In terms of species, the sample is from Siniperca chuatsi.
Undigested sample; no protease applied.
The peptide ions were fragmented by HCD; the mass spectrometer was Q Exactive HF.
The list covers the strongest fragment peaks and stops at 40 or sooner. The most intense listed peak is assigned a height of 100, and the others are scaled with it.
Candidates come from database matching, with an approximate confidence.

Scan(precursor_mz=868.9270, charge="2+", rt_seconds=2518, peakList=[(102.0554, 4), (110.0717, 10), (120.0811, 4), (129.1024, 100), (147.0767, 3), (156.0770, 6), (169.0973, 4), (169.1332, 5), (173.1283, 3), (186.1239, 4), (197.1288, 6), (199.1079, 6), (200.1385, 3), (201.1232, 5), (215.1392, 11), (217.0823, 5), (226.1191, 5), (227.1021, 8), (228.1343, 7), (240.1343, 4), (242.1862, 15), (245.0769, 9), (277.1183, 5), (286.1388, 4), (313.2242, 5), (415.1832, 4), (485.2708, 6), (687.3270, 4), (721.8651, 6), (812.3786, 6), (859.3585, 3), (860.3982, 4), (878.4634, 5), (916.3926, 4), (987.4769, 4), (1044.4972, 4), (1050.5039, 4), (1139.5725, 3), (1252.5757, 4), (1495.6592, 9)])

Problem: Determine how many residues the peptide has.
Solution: The peptide is 17 residues long.

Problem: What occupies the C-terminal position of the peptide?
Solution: F (phenylalanine).

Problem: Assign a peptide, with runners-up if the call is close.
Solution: LKAGDSDGDGKIGIDEF (99%)

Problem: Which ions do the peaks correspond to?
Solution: imm E 102.0554, imm F 120.0811, b2 242.1862, y2-H2O 277.1183, internal GID 286.1388, b3 313.2242, internal GIDE 415.1832, b5 485.2708, b7 687.3270, b15²⁺ 721.8651, y16²⁺ 812.3786, parent-NH3²⁺ 860.3982, y8 878.4634, b10 916.3926, b11 1044.4972, y10 1050.5039, b12-H2O 1139.5725, y12 1252.5757, y15 1495.6592